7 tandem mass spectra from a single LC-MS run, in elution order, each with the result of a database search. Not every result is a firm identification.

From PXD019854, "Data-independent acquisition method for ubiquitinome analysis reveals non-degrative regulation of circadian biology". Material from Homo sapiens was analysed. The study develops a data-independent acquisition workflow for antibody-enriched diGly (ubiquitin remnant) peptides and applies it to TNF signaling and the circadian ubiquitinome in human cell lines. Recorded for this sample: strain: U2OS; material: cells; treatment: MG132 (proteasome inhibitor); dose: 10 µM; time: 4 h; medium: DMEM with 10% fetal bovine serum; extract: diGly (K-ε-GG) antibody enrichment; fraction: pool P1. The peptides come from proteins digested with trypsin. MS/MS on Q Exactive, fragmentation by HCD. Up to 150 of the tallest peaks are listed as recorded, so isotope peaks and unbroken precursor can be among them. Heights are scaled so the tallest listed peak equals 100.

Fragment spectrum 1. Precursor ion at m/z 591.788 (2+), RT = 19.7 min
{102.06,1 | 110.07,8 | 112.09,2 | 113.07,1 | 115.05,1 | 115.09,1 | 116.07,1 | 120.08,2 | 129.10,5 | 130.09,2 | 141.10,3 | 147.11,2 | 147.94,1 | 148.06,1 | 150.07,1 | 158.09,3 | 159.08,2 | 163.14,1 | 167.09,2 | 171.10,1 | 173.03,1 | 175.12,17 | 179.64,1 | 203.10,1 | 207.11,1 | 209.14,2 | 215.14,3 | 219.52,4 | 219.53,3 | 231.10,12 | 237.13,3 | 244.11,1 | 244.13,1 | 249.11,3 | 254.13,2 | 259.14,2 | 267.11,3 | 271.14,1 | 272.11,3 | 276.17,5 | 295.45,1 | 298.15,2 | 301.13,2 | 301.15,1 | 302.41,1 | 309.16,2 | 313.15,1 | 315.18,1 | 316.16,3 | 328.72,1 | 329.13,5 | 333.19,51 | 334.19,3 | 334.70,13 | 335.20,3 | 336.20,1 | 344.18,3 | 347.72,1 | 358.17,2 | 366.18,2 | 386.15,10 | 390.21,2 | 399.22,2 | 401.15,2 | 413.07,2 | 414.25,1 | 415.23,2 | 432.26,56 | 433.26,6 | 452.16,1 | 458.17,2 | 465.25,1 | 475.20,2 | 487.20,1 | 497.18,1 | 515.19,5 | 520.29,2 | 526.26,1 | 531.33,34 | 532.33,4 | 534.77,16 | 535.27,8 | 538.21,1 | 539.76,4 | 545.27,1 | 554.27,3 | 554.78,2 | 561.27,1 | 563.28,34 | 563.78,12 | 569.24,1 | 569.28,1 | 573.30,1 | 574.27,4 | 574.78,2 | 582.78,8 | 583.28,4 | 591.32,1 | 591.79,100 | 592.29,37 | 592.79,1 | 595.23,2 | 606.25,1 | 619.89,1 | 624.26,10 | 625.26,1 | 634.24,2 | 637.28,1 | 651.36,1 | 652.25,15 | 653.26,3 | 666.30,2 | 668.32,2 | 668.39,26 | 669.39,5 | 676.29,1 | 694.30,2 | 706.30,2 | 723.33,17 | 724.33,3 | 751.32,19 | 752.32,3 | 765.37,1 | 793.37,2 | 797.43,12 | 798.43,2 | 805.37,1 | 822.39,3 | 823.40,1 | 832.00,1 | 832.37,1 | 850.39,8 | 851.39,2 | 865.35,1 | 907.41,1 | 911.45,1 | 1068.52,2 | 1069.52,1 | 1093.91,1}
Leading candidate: no confident match

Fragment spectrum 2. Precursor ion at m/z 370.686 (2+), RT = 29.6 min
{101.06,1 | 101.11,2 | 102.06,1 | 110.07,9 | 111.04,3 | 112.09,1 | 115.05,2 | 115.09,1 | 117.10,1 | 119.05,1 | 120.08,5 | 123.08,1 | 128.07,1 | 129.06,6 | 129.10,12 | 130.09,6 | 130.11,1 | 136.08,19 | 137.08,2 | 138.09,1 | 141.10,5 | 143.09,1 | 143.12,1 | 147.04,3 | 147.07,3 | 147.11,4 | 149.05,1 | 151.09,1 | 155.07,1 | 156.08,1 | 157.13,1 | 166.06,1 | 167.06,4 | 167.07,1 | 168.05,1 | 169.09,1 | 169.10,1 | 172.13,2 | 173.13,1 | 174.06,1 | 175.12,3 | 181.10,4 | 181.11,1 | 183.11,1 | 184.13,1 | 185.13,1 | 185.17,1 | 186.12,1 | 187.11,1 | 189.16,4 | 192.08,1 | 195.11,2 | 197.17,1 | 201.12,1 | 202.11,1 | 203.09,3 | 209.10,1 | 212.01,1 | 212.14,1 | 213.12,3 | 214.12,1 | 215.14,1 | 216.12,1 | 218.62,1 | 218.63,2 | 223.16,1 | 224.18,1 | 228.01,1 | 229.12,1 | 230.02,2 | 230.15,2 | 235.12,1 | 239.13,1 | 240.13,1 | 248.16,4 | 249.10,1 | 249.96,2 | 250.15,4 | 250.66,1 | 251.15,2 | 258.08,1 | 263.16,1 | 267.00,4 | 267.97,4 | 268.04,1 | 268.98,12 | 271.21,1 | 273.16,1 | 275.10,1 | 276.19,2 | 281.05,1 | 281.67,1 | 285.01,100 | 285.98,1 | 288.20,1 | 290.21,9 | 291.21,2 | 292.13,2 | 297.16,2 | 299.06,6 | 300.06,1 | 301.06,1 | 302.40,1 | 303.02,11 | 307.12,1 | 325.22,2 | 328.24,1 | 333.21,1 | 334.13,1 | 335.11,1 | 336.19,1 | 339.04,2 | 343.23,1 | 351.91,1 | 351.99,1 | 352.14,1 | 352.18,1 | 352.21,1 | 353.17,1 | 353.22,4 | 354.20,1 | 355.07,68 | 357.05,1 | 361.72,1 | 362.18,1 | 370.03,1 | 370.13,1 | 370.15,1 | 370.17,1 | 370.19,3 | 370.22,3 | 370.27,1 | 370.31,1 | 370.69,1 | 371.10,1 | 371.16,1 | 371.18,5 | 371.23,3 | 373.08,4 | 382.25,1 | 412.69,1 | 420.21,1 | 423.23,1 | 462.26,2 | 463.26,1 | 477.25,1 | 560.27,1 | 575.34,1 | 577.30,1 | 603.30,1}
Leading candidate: unidentified

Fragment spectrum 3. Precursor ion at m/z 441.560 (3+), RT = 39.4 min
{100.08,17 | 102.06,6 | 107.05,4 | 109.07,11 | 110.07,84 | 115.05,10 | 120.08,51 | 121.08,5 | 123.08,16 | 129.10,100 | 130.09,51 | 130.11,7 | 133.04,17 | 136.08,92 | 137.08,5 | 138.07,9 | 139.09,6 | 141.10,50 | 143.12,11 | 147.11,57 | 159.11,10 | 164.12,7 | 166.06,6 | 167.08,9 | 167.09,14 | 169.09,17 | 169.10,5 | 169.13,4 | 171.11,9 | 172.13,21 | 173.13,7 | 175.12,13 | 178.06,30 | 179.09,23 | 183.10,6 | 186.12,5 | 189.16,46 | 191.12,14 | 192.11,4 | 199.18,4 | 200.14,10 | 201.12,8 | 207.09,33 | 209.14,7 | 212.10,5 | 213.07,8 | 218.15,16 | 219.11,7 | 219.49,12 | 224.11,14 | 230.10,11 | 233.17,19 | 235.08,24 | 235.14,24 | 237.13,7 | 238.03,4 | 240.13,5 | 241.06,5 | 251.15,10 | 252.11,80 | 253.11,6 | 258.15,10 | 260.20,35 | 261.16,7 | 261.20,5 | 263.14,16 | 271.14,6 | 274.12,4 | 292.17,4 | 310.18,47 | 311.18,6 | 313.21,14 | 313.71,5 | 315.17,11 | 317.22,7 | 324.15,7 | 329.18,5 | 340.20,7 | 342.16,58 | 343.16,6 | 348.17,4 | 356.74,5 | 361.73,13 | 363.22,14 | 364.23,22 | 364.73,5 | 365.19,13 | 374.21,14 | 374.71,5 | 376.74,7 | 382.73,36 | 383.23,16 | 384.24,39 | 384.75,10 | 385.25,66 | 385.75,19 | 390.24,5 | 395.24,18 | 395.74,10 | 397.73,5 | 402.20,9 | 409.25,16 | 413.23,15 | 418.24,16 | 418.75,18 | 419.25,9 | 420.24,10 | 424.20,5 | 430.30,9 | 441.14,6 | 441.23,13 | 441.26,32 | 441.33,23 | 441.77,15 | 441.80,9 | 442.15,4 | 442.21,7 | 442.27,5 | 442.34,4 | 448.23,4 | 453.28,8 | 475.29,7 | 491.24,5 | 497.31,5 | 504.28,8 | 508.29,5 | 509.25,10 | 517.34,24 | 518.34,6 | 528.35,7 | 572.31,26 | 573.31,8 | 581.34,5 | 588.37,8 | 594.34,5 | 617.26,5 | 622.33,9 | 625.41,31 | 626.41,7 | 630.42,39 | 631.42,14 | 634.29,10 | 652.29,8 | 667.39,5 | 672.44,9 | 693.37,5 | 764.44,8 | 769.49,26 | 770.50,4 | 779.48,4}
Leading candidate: no reliable match

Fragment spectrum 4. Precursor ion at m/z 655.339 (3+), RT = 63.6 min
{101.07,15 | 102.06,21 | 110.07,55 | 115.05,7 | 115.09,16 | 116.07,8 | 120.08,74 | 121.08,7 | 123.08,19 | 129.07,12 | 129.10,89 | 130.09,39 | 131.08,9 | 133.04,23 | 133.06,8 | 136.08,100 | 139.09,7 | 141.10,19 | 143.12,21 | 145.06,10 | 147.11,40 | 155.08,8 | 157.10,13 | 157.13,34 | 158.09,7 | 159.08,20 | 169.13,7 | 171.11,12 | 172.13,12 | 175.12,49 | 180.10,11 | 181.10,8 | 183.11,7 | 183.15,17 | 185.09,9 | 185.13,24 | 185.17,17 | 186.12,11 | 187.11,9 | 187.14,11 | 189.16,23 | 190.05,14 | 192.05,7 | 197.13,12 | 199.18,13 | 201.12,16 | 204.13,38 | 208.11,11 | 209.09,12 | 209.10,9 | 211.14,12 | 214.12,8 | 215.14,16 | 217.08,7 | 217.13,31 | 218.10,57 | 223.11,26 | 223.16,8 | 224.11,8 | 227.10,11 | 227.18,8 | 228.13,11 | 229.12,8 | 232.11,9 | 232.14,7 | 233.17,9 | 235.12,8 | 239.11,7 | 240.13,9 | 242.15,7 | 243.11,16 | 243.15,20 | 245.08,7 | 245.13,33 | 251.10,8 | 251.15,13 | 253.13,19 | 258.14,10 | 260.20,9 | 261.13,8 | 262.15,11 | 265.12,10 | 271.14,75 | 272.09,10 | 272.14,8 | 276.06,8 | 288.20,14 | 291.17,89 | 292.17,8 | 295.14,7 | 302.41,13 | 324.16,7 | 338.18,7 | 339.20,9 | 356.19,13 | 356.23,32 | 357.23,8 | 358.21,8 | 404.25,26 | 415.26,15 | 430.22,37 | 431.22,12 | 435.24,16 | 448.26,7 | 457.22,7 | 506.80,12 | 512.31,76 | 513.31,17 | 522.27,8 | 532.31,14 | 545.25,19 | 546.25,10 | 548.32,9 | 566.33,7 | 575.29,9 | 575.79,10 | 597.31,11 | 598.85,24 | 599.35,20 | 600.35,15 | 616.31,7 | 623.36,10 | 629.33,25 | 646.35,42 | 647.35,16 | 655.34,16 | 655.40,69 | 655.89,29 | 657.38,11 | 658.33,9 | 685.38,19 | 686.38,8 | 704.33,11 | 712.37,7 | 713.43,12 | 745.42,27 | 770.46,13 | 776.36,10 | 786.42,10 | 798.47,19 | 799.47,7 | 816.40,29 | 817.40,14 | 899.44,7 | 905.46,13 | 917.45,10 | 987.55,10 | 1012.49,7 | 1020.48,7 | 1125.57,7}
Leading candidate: LK(gg)PFLGSSDC(cam)VNQISGK
Est. probability: 0.99
Alternative assignments: -
Modifications: a diglycine remnant of ubiquitin on K2 and carbamidomethylation on C10 | Formula: C84H138N24O28S | Calculated monoisotopic mass: 1962.9833 Da
Annotated peaks: 101.07: imm. Q, 120.08: imm. F, 121.08: imm. F 13C, 129.10: y1-H2O, 130.09: y1-NH3, 133.04: imm. C(cam), 147.11: y1, 186.12: y2-H2O, 187.11: y2-NH3, 204.13: y2, 258.14: y5-NH3^2, 291.17: y3, 292.17: y3 13C, 339.20: b2-NH3, 356.19: int. NQI, 356.23: b2, 357.23: b2 13C, 358.21: int. PFL, 404.25: y4, 532.31: y5, 600.35: int. K(gg)PFL, 629.33: y6-NH3, 646.35: y6, 647.35: y6 13C, 713.43: b5, 745.42: y7, 770.46: b6, 905.46: y8, 917.45: y16-NH3^2, 1020.48: y9

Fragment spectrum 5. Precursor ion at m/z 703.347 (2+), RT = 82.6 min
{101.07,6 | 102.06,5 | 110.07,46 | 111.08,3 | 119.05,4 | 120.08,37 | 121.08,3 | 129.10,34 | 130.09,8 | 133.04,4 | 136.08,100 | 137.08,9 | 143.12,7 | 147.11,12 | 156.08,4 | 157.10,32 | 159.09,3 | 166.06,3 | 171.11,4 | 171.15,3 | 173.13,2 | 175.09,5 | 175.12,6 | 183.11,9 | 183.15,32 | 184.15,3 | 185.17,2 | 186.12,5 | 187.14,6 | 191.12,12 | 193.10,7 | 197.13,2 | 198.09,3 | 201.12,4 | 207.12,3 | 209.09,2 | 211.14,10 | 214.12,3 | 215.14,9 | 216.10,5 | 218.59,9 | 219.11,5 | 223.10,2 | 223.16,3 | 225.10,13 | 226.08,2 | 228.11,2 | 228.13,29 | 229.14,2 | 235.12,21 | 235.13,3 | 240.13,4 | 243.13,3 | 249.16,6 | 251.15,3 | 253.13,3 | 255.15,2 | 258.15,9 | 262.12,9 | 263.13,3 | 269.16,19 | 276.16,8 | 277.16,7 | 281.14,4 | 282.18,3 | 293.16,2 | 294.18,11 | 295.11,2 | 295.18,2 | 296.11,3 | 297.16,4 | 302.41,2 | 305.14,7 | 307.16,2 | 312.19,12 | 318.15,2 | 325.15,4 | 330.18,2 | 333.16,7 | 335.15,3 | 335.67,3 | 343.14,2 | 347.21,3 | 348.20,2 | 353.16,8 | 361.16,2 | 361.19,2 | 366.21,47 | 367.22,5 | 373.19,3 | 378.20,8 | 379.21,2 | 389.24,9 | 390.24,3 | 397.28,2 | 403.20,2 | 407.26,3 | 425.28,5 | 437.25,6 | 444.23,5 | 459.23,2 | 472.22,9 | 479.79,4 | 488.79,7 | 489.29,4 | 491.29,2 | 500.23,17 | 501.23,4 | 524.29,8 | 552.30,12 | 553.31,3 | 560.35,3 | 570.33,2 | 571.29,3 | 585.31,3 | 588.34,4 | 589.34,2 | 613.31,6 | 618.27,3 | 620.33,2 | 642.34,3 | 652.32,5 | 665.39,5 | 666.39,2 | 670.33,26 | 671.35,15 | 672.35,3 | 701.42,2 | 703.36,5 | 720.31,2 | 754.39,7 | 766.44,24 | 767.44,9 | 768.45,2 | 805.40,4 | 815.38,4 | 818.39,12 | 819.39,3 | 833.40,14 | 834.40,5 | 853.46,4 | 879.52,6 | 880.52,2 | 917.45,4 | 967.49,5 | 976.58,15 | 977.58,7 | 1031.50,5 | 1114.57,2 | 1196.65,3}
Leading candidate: GVAFNVM(ox)FSAPHI
Est. probability: 0.90
Alternative assignments: -
Modifications: oxidation on M7 | Formula: C65H96N16O17S | Calculated monoisotopic mass: 1404.6860 Da
Annotated peaks: 110.07: imm. H, 111.08: imm. H 13C, 120.08: imm. F, 121.08: imm. F 13C, 129.10: a2, 157.10: b2, 228.13: b3, 229.14: b3 13C, 251.15: y2-H2O, 269.16: y2, 333.16: int. AFN, 348.20: y3-H2O, 361.16: int. NVM(ox), 361.19: int. FNV, 366.21: y3, 367.22: y3 13C, 437.25: y4, 459.23: y8^2, 472.22: b5-NH3, 524.29: y5, 571.29: b6-NH3, 671.35: y6, 672.35: y6 13C, 754.39: y7-CH4SO, 818.39: y7, 819.39: y7 13C, 853.46: y8-CH4SO, 917.45: y8, 1031.50: y9, 1114.57: y10-CH4SO

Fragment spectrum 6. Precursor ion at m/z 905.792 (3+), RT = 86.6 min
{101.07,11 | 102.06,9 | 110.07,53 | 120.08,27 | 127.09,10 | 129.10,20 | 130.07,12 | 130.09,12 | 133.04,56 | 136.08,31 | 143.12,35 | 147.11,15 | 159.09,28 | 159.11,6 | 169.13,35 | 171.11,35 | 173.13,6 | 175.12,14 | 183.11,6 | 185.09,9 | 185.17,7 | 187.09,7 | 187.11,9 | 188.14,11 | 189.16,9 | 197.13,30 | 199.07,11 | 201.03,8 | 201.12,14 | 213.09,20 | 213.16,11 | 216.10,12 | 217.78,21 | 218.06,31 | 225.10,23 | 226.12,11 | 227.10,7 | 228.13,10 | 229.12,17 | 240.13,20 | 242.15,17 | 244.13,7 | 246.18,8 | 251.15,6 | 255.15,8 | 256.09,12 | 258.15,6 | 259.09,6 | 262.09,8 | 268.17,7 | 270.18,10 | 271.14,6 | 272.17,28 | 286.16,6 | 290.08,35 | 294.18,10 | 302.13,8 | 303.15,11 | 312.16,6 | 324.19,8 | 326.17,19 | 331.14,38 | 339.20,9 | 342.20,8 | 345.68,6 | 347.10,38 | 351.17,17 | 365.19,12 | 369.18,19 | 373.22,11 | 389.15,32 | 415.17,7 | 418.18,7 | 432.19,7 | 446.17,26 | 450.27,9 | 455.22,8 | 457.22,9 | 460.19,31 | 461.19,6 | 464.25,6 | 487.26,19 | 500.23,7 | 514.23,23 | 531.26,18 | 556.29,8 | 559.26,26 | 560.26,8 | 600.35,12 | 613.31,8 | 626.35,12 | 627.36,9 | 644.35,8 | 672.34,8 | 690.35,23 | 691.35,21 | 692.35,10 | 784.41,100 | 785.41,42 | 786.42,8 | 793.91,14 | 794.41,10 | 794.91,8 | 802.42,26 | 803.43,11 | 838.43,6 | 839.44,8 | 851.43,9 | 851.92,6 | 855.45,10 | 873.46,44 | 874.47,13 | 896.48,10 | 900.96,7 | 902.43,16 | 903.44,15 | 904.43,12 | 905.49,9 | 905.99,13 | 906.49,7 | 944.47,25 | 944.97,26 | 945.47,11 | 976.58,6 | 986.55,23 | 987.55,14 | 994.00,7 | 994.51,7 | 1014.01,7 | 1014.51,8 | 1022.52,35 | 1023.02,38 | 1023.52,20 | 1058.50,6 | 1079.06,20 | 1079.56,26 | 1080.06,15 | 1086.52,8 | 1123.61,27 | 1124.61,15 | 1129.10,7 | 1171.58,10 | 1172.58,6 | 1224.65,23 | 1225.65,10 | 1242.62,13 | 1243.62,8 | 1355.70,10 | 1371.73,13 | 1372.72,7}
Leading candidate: not identified

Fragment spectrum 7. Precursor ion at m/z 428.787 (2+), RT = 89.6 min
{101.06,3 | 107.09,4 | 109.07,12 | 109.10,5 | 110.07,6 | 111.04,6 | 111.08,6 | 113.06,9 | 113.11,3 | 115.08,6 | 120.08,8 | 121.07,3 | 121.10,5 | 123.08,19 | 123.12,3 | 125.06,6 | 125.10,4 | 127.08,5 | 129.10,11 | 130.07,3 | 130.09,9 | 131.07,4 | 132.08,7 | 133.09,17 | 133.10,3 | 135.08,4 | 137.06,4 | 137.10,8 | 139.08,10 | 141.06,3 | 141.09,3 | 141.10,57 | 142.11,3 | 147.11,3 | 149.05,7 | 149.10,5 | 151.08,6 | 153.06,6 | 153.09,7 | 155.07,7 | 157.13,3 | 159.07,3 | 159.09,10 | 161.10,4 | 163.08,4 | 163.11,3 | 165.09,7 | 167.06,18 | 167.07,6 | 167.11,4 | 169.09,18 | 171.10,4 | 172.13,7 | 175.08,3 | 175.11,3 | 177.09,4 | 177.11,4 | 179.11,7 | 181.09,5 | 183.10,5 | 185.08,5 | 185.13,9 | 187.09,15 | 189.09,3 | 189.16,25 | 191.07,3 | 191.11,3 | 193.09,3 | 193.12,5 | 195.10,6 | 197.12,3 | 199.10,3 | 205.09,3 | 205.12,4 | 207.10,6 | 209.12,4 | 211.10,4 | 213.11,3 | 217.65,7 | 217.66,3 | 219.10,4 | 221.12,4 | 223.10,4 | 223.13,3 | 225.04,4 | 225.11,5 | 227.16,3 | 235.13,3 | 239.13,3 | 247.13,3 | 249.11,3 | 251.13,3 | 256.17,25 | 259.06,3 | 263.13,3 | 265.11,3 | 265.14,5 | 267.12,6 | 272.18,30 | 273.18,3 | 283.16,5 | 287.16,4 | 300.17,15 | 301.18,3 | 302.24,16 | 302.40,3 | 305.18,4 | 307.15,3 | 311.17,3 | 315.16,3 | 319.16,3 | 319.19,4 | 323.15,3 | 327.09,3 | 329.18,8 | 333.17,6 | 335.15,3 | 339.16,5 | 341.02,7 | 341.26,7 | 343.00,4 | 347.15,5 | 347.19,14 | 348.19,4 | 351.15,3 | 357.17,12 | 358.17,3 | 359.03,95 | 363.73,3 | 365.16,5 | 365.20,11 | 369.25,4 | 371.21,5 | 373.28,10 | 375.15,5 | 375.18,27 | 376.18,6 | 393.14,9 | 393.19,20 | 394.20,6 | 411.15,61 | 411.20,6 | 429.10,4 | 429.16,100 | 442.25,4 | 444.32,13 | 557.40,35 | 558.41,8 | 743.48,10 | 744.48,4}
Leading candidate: none found